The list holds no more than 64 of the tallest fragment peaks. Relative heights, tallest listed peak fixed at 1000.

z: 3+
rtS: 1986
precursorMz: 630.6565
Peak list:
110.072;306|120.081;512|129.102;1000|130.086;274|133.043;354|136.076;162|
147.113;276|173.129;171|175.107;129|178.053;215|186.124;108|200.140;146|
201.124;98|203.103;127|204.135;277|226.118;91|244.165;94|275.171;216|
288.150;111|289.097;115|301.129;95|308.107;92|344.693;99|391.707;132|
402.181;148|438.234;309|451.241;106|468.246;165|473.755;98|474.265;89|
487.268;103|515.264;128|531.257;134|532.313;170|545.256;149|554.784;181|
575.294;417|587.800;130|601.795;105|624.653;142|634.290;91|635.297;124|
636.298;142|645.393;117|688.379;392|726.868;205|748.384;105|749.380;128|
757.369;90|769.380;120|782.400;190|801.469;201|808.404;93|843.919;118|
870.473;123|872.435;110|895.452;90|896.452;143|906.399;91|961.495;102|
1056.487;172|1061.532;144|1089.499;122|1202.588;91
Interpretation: (pyro)-QLKDKADFC(cam)IIHYAGK (near certain)
PTMs: cyclisation to pyroglutamate on the N-terminus and carbamidomethylation on C9
Formula: C86H132N22O24S
Calculated mass: 1888.9506 Da
Mass error: -1.5 ppm
Intensity explained: 67%
Bonds covered: 11 of 15
Order taken from the database: Q1-K3, K5-D7
Identified fragments: {"129.10": "y1-H2O", "120.08": "imm(F)", "575.29": "y5", "688.38": "y6", "133.04": "imm(C(cam))", "438.23": "y4", "110.07": "imm(H)", "204.14": "y2", "147.11": "y1", "130.09": "y1-NH3", "275.17": "y3", "726.87": "b12 2+", "801.47": "y7", "782.40": "b7", "554.78": "y9 2+", "468.25": "b4", "136.08": "imm(Y)", "545.26": "b9 2+", "200.14": "internal-KA", "624.65": "p-H2O 3+", "391.71": "b7 2+", "1089.50": "b9", "769.38": "y13 2+", "843.92": "b14 2+", "288.15": "y5 2+", "872.44": "b15 2+", "186.12": "y2-H2O", "601.80": "b10 2+", "961.50": "y8", "344.69": "y6 2+", "301.13": "internal-HY", "808.40": "b13 2+", "308.11": "internal-FC(cam)", "1202.59": "b10"}

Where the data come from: Origin (species): Homo sapiens. Recorded for this sample: strain: HUVEC; material: endothelial cell lysate immunoprecipitate; method: nanoLC-MS/MS Q Exactive, label-free DDA. Proteolytic enzyme: trypsin. The experiment used HCD for fragmentation.